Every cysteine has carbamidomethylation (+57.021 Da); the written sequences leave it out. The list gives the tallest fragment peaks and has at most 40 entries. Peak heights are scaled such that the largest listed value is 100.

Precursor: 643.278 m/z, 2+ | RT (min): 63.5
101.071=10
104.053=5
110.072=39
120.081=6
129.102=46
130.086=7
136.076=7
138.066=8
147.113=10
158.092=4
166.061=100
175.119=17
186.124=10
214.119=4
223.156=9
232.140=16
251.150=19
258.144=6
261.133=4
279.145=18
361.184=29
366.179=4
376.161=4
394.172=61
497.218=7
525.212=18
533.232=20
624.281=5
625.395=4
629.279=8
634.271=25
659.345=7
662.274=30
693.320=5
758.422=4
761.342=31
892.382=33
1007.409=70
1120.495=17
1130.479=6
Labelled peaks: 175.119 -> y1 | 232.140 -> y2 | 361.184 -> y3 | 533.232 -> y5 | 662.274 -> y6 | 761.342 -> y7 | 892.382 -> y8 | 1007.409 -> y9 | 1120.495 -> y10 | 166.061 -> b1 | 279.145 -> b2 | 394.172 -> b3 | 525.212 -> b4 | 624.281 -> b5 | 158.092 -> y1-NH3 | 261.133 -> b2-H2O | 376.161 -> b3-H2O | 138.066 -> a1 | 251.150 -> a2 | 366.179 -> a3 | 497.218 -> a4 | 634.271 -> prec-H2O++ | 104.053 -> immonium M | 110.072 -> immonium H
Ranking:
1) [+27.9949]-HIDMVEGDEGR, probability 0.90
Modifications: formylation on the N-terminus
Calculated monoisotopic mass: 1284.5405 Da
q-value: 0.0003
From protein: Hexokinase-2 (Hk2, O08528)
Protein positions: 244-254
Species: Mus musculus
Observed mass: 1284.541 Da

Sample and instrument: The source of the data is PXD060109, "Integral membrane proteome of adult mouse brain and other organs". The sample derives from Mus musculus. Digested with trypsin.